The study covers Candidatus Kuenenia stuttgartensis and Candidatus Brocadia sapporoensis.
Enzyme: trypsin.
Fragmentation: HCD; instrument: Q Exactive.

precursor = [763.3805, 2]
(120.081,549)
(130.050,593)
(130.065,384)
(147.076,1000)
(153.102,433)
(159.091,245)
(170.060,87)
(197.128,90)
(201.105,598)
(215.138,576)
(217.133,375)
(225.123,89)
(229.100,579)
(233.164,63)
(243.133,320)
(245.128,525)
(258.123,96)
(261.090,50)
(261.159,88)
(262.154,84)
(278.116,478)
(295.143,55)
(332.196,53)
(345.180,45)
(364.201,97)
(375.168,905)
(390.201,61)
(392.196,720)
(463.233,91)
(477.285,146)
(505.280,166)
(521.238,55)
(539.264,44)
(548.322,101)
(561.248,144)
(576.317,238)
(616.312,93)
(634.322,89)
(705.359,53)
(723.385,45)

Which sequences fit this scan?
ELFPFFIAWPMQ
Match confidence: 0.99
Not ruled out: none close

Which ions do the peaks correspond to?
120.081	immonium F
130.050	y1-17
147.076	y1
159.091	immonium W
201.105	int. PM-28
215.138	a2
217.133	int. FP-28
225.123	b2-18
229.100	int. PM
233.164	int. LF-28
243.133	b2
245.128	int. FP
258.123	int. AW
261.090	y2-17
261.159	int. LF
278.116	y2
295.143	int. FF
332.196	int. FIA
375.168	y3
390.201	b3
392.196	int. FPF
505.280	int. LFPF
539.264	int. FPFF
561.248	y4
576.317	int. PFFIA
616.312	b5-18
634.322	b5

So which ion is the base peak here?
Identity of m/z 147.076: y1 - the last residue (Q), charge 1+.

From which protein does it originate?
Uncharacterized protein (KSMBR1_2702, Q1Q0F8, Kuenenia stuttgartiensis), residues 131 to 142 (not unique: other genes encoding it, 1).

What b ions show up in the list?
b2, b3 and b5.